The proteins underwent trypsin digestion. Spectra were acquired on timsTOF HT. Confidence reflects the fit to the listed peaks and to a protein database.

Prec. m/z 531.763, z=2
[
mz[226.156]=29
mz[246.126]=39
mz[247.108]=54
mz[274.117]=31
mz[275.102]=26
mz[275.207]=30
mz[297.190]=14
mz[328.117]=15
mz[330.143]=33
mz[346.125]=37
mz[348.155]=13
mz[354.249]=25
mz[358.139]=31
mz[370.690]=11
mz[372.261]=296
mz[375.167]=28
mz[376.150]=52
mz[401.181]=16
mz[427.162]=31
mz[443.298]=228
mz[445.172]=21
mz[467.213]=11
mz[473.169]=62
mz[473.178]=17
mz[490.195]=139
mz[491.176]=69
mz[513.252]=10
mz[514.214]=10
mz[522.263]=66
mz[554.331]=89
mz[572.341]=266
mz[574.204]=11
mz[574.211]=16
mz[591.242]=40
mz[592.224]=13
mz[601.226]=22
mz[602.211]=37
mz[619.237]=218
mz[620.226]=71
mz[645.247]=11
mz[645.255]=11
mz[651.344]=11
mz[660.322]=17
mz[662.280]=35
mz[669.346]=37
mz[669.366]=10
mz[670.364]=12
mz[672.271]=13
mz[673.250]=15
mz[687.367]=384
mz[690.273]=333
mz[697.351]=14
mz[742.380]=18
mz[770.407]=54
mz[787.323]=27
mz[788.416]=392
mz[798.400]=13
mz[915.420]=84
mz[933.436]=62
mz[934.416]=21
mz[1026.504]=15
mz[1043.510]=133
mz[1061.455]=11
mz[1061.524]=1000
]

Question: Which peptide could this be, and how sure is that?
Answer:
1. (pyro)-QYTDEAPKK - high, 99%

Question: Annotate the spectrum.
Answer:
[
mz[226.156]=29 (internal PK)
mz[246.126]=39 (unknown)
mz[247.108]=54 (a2)
mz[274.117]=31 (unknown)
mz[275.102]=26 (b2)
mz[275.207]=30 (y2)
mz[297.190]=14 (internal APK)
mz[328.117]=15 (internal TDE-H2O)
mz[330.143]=33 (unknown)
mz[346.125]=37 (internal TDE)
mz[348.155]=13 (a3)
mz[354.249]=25 (y3-H2O)
mz[358.139]=31 (b3-H2O)
mz[370.690]=11 (unknown)
mz[372.261]=296 (y3)
mz[375.167]=28 (unknown)
mz[376.150]=52 (b3)
mz[401.181]=16 (unknown)
mz[427.162]=31 (unknown)
mz[443.298]=228 (y4)
mz[445.172]=21 (unknown)
mz[467.213]=11 (unknown)
mz[473.169]=62 (b4-H2O)
mz[473.178]=17 (unknown)
mz[490.195]=139 (unknown)
mz[491.176]=69 (b4)
mz[513.252]=10 (unknown)
mz[514.214]=10 (unknown)
mz[522.263]=66 (unknown)
mz[554.331]=89 (y5-H2O)
mz[572.341]=266 (y5)
mz[574.204]=11 (unknown)
mz[574.211]=16 (unknown)
mz[591.242]=40 (unknown)
mz[592.224]=13 (a5)
mz[601.226]=22 (unknown)
mz[602.211]=37 (b5-H2O)
mz[619.237]=218 (unknown)
mz[620.226]=71 (b5)
mz[645.247]=11 (unknown)
mz[645.255]=11 (unknown)
mz[651.344]=11 (unknown)
mz[660.322]=17 (unknown)
mz[662.280]=35 (unknown)
mz[669.346]=37 (unknown)
mz[669.366]=10 (unknown)
mz[670.364]=12 (unknown)
mz[672.271]=13 (unknown)
mz[673.250]=15 (b6-H2O)
mz[687.367]=384 (y6)
mz[690.273]=333 (unknown)
mz[697.351]=14 (unknown)
mz[742.380]=18 (unknown)
mz[770.407]=54 (y7-H2O)
mz[787.323]=27 (unknown)
mz[788.416]=392 (y7)
mz[798.400]=13 (unknown)
mz[915.420]=84 (unknown)
mz[933.436]=62 (unknown)
mz[934.416]=21 (unknown)
mz[1026.504]=15 (unknown)
mz[1043.510]=133 (unknown)
mz[1061.455]=11 (unknown)
mz[1061.524]=1000 (unknown)
]

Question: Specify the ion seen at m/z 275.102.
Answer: The m/z 275.102 peak is b2, meaning the first 2 residues (QY), charge 1+.

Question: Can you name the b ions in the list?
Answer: b2, b3, b4 and b5.

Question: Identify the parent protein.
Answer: OmpH family outer membrane protein (D1631_04805, A0A3M7LE65), residues 71 to 79.

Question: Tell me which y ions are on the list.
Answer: y2, y3, y4, y5, y6 and y7.